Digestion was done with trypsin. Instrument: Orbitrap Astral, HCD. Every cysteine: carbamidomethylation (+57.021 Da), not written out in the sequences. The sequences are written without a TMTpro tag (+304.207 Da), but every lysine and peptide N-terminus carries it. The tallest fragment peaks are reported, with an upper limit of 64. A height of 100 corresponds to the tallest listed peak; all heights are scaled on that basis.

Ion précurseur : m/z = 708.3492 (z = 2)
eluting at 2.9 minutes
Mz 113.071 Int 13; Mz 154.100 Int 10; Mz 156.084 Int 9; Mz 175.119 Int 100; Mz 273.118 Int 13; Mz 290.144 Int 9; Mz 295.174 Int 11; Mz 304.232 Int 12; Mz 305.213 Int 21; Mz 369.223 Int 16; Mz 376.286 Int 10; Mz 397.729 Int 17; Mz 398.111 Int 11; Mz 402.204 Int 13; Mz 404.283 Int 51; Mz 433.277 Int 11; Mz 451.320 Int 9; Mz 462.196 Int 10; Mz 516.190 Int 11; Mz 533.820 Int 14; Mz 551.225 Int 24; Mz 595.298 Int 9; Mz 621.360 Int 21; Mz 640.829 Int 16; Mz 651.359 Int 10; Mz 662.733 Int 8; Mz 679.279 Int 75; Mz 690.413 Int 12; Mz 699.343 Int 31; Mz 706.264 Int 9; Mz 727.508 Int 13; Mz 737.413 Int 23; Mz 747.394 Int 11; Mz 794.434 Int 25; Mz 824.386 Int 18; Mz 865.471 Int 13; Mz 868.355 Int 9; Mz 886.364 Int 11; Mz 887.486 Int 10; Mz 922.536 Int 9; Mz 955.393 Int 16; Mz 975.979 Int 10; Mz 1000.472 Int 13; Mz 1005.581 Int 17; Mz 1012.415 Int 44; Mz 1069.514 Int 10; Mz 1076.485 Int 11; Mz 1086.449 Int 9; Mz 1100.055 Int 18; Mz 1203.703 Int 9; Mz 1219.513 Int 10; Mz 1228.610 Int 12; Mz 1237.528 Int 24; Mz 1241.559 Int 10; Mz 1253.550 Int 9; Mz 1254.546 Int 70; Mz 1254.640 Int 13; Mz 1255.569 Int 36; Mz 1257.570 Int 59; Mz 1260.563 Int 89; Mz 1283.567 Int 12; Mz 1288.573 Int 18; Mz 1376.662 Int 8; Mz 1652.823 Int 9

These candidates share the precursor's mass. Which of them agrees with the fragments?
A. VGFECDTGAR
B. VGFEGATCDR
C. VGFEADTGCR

(B)
Matched b and y fragment ions: 7 for A, 11 for B and 7 for C.

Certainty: 0.99
Peak annotations: y1 at 175.12; y6 at 679.28; b1 at 404.28; y9 at 1012.42; parent-H2O^2+ at 699.34; b5 at 794.43; y4 at 551.23; b4 at 737.41; intact tag at 305.21; y8 at 955.39; b6 at 865.47; y2-NH3 at 273.12; a1 at 376.29; b9 at 1241.56; y2 at 290.14